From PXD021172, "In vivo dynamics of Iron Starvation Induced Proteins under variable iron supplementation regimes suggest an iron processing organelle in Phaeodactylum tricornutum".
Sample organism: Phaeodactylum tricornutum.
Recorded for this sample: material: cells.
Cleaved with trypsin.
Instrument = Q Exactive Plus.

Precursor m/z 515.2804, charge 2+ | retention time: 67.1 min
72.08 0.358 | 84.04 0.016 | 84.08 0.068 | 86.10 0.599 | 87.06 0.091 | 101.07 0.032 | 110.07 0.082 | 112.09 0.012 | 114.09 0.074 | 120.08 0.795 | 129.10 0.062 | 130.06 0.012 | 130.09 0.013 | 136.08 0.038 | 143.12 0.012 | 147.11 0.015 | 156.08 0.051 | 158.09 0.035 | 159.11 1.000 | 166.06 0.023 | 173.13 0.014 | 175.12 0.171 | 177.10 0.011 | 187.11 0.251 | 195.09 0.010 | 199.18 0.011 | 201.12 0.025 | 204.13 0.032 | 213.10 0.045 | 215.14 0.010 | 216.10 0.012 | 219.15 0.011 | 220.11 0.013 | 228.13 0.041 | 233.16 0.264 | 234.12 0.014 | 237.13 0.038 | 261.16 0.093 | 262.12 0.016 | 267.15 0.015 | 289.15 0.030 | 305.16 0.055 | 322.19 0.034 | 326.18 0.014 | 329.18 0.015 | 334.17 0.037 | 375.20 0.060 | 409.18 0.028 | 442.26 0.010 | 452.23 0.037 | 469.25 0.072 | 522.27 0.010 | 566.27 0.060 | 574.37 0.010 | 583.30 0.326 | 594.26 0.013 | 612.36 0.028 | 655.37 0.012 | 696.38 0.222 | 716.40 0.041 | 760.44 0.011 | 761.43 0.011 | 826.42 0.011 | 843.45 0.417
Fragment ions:
175.12  y1
322.19  y2
469.25  y3
583.30  y4
696.38  y5
843.45  y6
187.11  b2
334.17  b3
158.09  y1-NH3
305.16  y2-NH3
452.23  y3-NH3
566.27  y4-NH3
826.42  y6-NH3
159.11  a2
228.13  internal LN
233.16  internal FL-CO
234.12  internal NF-CO
261.16  internal FL
262.12  internal NF
375.20  internal FLN
409.18  internal NFF
522.27  internal FLNF
72.08  imm(V)
86.10  imm(L/I)
87.06  imm(N)
112.09  imm(R-NH3)
120.08  imm(F)
Putative peptide: SVFLNFFR (0.99)
Chemical formula: C51H72N12O11
Theoretical neutral mass: 1028.5444 Da
Precursor mass error: +1.8 ppm
Bond coverage: 6 of 7
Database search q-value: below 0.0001
Source protein: Uncharacterized protein (PHATRDRAFT_53967, B7FP56)
Protein's organism: Phaeodactylum tricornutum
Neutral mass: 1028.546 Da
Order taken from the database: S1-V2